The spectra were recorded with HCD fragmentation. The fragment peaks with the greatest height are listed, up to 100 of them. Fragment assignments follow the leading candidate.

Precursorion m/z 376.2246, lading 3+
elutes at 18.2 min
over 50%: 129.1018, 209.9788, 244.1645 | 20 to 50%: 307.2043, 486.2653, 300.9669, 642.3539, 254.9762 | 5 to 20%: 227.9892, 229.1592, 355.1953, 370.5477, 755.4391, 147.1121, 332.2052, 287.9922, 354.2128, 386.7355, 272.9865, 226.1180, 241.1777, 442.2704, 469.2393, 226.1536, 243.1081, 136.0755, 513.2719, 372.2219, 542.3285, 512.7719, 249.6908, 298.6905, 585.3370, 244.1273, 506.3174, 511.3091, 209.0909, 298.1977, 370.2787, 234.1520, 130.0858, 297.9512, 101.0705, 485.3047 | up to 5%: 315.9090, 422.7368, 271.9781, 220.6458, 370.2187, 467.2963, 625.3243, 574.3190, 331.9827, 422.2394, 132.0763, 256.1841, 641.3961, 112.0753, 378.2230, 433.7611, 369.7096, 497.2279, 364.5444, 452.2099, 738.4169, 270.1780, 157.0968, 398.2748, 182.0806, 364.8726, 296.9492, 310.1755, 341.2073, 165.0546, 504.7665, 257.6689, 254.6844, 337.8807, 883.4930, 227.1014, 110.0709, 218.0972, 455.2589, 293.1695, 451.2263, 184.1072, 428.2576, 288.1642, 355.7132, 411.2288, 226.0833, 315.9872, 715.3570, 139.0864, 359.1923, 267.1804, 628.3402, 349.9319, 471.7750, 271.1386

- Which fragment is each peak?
  y(1) = 147.1121, y(2) = 244.1645, y(4) = 486.2653, y(5) = 585.3370, y(5)²⁺ = 293.1695, y(6) = 642.3539, y(8)²⁺ = 442.2704, y(9)²⁺ = 506.3174, y(9)³⁺ = 337.8807, b(2) = 244.1273, b(3) = 372.2219, b(4) = 485.3047, b(5) = 542.3285, b(6) = 641.3961, b(7) = 755.4391, b(7)²⁺ = 378.2230, b(8) = 883.4930, y(1)-H2O = 129.1018, y(1)-NH3 = 130.0858, y(2)-H2O = 226.1536, y(4)-NH3 = 469.2393, y(6)-NH3 = 625.3243, y(8)-NH3²⁺ = 433.7611, b(2)-H2O = 226.1180, b(2)-NH3 = 227.1014, b(3)-H2O = 354.2128, b(3)-NH3 = 355.1953, b(4)-H2O = 467.2963, b(4)-H2O²⁺ = 234.1520, b(7)-NH3 = 738.4169, b(7)-NH3²⁺ = 369.7096, p-H2O³⁺ = 370.2187, p-NH3³⁺ = 370.5477, IGV internal = 270.1780, GVN internal = 271.1386, KKI internal = 370.2787, KIGV internal = 398.2748, imm. Q = 101.0705

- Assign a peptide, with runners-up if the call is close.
  DKKIGVNQPK
Estimated confidence: 99%